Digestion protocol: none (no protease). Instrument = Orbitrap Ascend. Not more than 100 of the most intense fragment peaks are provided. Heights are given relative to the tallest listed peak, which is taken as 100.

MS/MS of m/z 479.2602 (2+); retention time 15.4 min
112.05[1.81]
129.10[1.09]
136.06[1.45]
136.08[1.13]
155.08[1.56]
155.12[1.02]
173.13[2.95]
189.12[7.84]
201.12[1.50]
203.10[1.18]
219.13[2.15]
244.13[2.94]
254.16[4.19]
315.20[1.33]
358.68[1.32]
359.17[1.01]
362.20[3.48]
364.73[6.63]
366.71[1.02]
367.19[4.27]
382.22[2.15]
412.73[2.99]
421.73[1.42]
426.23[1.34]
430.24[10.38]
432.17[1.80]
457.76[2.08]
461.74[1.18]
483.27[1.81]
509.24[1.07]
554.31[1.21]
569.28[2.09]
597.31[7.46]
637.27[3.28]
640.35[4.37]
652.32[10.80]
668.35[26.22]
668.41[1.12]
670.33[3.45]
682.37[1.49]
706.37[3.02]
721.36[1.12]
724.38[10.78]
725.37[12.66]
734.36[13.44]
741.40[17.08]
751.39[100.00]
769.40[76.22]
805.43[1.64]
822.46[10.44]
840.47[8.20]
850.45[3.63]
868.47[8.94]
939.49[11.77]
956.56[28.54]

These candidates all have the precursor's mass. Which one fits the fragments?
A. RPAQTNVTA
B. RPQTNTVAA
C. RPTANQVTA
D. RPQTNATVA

Option D.

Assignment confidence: high
Labelled peaks: {"173.13": "TV-CO internal", "189.12": "y2", "201.12": "TV internal", "254.16": "b2", "382.22": "b3", "483.27": "b4", "597.31": "b5", "640.35": "a6", "668.35": "b6", "741.40": "a7", "751.39": "b7-H2O", "769.40": "b7", "840.47": "a8", "850.45": "b8-H2O", "868.47": "b8"}